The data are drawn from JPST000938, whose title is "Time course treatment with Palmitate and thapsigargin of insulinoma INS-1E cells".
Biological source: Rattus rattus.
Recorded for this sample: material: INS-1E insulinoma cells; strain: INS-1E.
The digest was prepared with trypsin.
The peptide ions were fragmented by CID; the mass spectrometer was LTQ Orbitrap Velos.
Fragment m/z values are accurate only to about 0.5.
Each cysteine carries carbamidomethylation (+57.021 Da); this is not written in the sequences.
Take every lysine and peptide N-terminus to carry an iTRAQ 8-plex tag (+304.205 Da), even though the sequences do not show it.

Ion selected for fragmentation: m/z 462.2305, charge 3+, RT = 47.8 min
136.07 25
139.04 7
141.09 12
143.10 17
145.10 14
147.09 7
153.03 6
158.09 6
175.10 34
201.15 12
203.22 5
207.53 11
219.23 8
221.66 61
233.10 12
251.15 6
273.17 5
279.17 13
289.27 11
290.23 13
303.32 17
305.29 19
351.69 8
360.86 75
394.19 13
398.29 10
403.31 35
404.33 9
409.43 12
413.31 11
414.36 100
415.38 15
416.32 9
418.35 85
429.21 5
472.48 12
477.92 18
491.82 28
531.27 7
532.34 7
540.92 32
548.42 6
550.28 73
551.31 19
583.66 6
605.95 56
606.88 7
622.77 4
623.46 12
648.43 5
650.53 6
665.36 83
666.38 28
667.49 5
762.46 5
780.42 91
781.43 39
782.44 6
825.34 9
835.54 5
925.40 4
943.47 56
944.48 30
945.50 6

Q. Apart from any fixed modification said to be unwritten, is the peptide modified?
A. None to report.

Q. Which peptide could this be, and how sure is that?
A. HYDDFLDR
P(correct): 0.99

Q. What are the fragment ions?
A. 136.07 [immonium Y], 158.09 [y1-NH3], 175.10 [y1], 221.66 [b1^2], 273.17 [y2-NH3], 290.23 [y2], 303.32 [b2^2], 360.86 [b3^2], 403.31 [y3], 404.33 [y3 isotope], 409.43 [b4-H2O^2], 414.36 [a1], 418.35 [b4^2], 472.48 [y7^2], 491.82 [b5^2], 548.42 [b6^2], 550.28 [y4], 551.31 [y4 isotope], 605.95 [b7^2], 648.43 [y5-NH3], 665.36 [y5], 666.38 [y5 isotope], 762.46 [y6-H2O], 780.42 [y6], 781.43 [y6 isotope], 835.54 [b4], 925.40 [y7-H2O], 943.47 [y7], 944.48 [y7 isotope]

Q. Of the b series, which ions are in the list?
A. b1, b2, b3, b4, b5, b6 and b7.

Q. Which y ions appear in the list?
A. y1, y2, y3, y4, y5, y6 and y7.